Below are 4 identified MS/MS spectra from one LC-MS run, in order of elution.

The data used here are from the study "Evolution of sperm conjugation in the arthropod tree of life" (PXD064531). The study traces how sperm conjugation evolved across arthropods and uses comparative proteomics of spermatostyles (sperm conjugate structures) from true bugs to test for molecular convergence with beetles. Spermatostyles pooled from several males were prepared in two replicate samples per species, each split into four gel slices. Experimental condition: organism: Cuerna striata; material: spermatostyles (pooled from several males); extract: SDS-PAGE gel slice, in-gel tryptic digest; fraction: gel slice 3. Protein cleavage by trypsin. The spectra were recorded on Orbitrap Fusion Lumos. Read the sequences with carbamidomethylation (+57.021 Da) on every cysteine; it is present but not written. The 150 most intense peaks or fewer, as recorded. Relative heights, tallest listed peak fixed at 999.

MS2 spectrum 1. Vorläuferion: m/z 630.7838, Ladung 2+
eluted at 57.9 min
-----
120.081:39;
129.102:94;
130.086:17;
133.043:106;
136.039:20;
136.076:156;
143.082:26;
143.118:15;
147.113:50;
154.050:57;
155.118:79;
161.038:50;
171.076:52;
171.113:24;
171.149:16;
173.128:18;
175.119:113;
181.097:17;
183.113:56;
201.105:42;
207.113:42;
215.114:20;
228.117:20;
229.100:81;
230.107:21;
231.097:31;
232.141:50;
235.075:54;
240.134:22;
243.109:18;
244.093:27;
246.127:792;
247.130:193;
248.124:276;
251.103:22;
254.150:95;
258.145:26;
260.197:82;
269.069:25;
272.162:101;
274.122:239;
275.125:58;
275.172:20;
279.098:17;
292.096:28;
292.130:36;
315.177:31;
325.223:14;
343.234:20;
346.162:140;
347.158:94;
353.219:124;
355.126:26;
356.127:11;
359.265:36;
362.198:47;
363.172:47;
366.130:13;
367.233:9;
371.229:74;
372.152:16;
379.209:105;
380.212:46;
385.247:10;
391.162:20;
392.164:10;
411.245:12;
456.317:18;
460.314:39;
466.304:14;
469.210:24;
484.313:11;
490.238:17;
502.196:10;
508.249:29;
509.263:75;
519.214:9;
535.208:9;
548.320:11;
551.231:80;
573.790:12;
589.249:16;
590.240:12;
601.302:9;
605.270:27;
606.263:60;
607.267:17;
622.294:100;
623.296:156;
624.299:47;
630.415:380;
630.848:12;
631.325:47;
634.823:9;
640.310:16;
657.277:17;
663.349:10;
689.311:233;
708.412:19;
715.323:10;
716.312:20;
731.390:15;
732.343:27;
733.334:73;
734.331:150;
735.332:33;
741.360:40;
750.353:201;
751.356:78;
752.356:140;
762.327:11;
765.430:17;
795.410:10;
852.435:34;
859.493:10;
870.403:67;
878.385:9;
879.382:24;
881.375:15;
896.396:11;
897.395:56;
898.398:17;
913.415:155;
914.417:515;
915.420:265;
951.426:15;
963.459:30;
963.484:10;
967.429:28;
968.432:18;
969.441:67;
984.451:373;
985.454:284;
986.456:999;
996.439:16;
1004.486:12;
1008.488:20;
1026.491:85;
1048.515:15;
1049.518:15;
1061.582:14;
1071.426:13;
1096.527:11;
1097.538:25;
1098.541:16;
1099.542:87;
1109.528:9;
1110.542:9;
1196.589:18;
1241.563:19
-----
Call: SM[Oxidation]GVETMFSQK
Reliability: 0.90
Modified residues: oxidation on M2
Molecular formula: C52H85N13O19S2
Theoretical neutral mass: 1259.5526 Da
Matched intensity: 7%
Peaks accounted for: y1 147.11, y2 275.17, y5 640.31, y6 741.36, y7 870.40, y9 1026.49, b2 235.08, b3 292.10, b4 391.16, y1-H2O 129.10, y1-NH3 130.09, y2-NH3 258.15, y9-H2O 1008.49, y10-CH4SO 1109.53, b2-CH4SO 171.08, b5-H2O 502.20, a4 363.17, imm(F) 120.08, b4 isotope 392.16

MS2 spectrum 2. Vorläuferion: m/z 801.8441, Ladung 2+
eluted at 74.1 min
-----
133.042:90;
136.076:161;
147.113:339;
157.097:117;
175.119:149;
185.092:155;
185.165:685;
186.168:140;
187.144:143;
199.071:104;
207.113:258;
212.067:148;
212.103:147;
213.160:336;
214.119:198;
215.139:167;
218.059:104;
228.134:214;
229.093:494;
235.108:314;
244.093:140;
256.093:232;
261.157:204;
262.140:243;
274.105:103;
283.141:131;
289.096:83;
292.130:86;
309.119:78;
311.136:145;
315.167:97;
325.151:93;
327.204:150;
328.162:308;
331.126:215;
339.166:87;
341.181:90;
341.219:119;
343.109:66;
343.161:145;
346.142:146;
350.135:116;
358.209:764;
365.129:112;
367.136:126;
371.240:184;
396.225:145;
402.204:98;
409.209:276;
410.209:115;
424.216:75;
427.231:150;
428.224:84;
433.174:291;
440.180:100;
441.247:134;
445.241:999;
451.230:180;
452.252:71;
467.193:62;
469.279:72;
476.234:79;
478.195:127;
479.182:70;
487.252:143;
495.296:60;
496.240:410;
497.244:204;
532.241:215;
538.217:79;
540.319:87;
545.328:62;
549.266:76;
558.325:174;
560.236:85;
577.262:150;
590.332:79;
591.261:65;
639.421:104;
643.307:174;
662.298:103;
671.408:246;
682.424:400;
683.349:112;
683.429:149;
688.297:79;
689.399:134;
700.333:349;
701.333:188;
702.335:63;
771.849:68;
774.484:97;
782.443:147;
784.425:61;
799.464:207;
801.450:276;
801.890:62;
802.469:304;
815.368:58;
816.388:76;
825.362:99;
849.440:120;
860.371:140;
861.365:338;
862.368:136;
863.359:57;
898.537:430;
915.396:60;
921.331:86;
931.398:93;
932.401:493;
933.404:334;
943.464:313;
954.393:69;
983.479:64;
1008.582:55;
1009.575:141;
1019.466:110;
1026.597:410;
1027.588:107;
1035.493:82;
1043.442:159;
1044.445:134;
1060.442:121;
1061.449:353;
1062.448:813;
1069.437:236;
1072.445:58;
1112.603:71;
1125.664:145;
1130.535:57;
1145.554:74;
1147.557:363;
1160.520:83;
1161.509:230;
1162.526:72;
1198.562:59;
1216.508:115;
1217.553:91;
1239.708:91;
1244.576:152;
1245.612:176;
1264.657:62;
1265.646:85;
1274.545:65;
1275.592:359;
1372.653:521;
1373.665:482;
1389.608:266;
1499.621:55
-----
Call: GSELFDEYADEAEK
Reliability: 0.90
Modified residues: none
Molecular formula: C69H99N15O29
Theoretical neutral mass: 1601.6733 Da
Matched intensity: 6%
Peaks accounted for: y1 147.11, y4 476.23, y5 591.26, y6 662.30, y7 825.36, y8 954.39, y9 1069.44, y10 1216.51, b3 274.11, b3-H2O 256.09, imm(Y) 136.08

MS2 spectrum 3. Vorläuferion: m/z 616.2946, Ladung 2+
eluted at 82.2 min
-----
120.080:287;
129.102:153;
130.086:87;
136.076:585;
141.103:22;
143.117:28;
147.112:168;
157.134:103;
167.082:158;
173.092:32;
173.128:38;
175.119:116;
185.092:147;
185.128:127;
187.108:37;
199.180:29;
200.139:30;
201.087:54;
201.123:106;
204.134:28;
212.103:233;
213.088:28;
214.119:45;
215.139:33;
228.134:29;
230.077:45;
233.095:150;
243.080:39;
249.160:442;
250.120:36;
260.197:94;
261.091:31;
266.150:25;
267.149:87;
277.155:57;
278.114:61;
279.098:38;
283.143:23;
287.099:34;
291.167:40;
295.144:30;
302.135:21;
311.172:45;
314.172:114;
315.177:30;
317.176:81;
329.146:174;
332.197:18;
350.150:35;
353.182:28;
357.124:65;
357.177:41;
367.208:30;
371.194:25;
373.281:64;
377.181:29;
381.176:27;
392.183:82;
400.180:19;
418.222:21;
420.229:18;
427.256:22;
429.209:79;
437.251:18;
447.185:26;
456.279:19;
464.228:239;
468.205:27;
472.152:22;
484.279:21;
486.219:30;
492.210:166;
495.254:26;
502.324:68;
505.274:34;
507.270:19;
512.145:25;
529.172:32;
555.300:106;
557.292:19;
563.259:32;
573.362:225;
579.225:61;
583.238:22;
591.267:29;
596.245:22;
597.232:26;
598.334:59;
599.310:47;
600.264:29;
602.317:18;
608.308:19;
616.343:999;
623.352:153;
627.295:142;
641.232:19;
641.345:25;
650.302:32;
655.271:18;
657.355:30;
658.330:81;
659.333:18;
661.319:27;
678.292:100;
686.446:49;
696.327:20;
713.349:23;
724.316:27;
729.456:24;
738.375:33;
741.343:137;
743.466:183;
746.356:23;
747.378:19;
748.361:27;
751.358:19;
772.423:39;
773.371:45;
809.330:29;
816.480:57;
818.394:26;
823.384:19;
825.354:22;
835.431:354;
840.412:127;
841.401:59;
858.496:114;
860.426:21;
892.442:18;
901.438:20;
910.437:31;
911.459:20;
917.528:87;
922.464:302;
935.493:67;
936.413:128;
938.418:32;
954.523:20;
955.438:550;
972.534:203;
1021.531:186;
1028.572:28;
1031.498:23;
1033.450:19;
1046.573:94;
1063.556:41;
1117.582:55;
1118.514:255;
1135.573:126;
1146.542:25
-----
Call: LYDVNYWMK
Reliability: 0.99
Modified residues: none
Molecular formula: C59H82N12O15S
Theoretical neutral mass: 1230.5743 Da
Matched intensity: 30%
Peaks accounted for: y1 147.11, y3 464.23, y4 627.30, y5 741.34, y6 840.41, y7 955.44, y8 1118.51, b2 277.16, b3 392.18, y1-H2O 129.10, y1-NH3 130.09, y5-NH3 724.32, y6-NH3 823.38, y7-NH3 938.42, b7-H2O 936.41, a2 249.16, int DVN 329.15, int VNY 377.18, int YDVN 492.21, imm(Y) 136.08

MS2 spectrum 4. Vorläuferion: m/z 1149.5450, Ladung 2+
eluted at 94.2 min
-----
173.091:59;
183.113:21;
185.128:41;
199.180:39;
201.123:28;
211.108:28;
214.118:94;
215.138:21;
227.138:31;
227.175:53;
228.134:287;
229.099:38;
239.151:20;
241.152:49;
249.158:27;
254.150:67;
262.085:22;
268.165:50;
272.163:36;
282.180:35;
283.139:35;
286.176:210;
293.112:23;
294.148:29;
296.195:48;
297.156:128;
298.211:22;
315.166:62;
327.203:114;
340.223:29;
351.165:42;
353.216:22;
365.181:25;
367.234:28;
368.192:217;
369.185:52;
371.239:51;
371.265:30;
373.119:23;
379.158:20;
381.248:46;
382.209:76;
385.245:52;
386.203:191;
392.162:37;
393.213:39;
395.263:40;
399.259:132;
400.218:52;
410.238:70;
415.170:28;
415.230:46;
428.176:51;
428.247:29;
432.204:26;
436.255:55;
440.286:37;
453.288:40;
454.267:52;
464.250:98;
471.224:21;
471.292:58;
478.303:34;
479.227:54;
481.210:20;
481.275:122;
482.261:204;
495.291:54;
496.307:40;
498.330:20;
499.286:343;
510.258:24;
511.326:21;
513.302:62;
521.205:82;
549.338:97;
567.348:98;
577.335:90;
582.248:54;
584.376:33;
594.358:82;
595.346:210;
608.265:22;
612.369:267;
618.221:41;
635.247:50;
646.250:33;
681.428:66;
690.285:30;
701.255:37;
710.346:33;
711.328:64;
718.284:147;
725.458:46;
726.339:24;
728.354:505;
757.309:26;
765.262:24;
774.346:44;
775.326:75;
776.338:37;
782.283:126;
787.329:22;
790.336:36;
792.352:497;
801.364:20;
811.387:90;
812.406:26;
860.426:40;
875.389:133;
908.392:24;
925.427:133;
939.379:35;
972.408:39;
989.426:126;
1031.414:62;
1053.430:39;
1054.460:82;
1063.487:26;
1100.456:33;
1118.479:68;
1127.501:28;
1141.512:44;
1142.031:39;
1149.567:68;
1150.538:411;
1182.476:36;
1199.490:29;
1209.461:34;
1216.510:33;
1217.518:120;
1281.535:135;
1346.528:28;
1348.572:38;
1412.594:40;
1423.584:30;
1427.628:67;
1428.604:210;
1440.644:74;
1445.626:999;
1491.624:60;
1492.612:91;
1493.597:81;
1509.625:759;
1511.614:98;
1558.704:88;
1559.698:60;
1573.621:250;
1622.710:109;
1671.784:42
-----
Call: INVTALLPMYENM[Oxidation]PSENAM[Oxidation]K
Reliability: 0.98
Modified residues: oxidation on M13 and oxidation on M19
Molecular formula: C98H160N24O33S3
Theoretical neutral mass: 2297.0742 Da
Matched intensity: 48%
Peaks accounted for: y2 294.15, y3 365.18, y4 479.23, y5 608.27, y7 792.35, y8 939.38, y9 1053.43, y10 1182.48, y13 1573.62, b2 228.13, b3 327.20, b4 428.25, b5 499.29, b6 612.37, b7 725.46, y4-CH4SO 415.23, y7-CH4SO 728.35, y7-H2O 774.35, y7-NH3 775.33, y8-CH4SO 875.39, y10-CH4SO 1118.48, y11-CH4SO 1281.54, y13-CH4SO 1509.63, y14-CH4SO 1622.71, b2-NH3 211.11, b4-H2O 410.24, b5-H2O 481.28, b5-NH3 482.26, b6-H2O 594.36, b6-NH3 595.35, a5 471.29, a6 584.38, int TAL-H2O 268.17, int TAL 286.18, int NVT-H2O 297.16, int ALL 298.21, int NVT 315.17, int VTAL 385.25, int NVTA 386.20, int PMY 392.16, int ALLP 395.26, int TALL 399.26, int PSEN 428.18, int PMYE 521.21, int PMYEN 635.25, int PSENAM[Oxidation] 646.25, int PMYENM[Oxidation] 782.28